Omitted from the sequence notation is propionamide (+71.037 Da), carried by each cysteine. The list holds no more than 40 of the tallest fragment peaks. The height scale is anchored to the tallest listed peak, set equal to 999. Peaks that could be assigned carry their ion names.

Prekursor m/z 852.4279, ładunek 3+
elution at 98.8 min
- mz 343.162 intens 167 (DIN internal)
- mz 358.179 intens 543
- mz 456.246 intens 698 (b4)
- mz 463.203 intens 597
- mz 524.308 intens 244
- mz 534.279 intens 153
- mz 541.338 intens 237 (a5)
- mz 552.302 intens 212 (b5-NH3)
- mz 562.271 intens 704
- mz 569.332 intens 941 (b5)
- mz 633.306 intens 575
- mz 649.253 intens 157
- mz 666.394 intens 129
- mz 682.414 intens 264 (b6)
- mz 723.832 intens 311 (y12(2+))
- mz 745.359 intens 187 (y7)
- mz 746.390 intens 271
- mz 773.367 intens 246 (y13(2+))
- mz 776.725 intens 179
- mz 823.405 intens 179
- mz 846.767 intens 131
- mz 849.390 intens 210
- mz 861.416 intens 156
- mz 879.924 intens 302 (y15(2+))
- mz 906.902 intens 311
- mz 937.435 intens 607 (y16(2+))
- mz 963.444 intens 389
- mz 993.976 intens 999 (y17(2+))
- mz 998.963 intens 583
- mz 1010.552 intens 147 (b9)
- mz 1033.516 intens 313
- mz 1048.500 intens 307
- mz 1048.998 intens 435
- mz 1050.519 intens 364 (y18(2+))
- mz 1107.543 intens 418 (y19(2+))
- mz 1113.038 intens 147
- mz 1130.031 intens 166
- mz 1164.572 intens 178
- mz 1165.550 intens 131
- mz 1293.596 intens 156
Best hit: LDINLLDNVVNCLYHGEGAQQR
Chance of being right: 90%
Mods: only the fixed ones
Formula: C109H175N33O36S
Calculated monoisotopic mass: 2554.2598 Da
Matched intensity: 45%
Bond coverage: 8 of 21
Protein match: Exportin-1 (XPO1, O14980)
Measured neutral mass: 2554.262 Da

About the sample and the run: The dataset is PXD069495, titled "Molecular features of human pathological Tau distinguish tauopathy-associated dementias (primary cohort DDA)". Taxonomy: Homo sapiens. Sample details: material: cerebral cortex; clinical group: chronic traumatic encephalopathy; extract: sarkosyl-insoluble fraction. Peptides were generated by digestion with trypsin. Instrument for these spectra: timsTOF Pro.